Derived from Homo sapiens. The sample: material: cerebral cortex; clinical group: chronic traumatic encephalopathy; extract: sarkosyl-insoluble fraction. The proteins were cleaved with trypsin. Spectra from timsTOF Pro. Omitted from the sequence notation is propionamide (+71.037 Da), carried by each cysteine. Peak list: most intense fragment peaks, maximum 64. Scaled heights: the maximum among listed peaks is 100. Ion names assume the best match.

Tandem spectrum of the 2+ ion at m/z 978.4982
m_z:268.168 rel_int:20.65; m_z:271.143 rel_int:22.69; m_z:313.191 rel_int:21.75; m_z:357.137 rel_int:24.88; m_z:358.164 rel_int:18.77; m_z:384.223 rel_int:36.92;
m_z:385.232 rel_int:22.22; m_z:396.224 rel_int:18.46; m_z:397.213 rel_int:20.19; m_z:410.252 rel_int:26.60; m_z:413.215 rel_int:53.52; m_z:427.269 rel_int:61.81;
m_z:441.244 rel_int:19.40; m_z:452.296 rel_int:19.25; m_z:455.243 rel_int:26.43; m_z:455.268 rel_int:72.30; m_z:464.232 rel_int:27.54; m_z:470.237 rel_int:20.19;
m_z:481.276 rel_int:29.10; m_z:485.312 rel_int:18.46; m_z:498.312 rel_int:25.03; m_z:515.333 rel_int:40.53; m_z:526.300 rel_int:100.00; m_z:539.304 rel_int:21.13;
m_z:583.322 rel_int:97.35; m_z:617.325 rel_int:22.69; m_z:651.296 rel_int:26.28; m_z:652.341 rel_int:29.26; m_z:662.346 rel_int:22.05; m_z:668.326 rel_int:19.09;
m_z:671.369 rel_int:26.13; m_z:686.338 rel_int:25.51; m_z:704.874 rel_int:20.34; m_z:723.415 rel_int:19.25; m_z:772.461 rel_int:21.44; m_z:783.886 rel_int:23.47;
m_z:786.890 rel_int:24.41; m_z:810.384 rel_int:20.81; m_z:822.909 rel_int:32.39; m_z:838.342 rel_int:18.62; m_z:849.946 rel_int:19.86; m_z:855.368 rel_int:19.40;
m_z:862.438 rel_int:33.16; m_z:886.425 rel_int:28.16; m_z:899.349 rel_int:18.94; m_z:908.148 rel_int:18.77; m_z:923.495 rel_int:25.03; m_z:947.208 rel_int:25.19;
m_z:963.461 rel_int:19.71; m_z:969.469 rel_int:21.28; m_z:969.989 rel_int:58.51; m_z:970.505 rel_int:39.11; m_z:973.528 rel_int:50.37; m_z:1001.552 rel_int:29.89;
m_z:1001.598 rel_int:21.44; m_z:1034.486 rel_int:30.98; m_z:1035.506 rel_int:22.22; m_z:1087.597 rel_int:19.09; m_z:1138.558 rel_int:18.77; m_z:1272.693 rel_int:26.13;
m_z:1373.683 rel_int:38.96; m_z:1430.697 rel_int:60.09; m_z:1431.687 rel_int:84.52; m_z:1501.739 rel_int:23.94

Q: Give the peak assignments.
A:
464.23 y3
963.46 y7
1034.49 y8
1373.68 y11
1430.70 y12
1501.74 y13
786.89 y14^2
886.43 y17^2
313.19 b4
384.22 b5
455.27 b6
526.30 b7
583.32 b8
427.27 a6
969.99 parent-NH3^2
271.14 int. GAAA

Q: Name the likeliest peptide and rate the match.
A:
1. ALGAAAAGPELAELQEMWK (prob. 0.99)

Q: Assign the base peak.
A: That peak, m/z 526.300, is b7: the first 7 residues (ALGAAAA), charge 1+.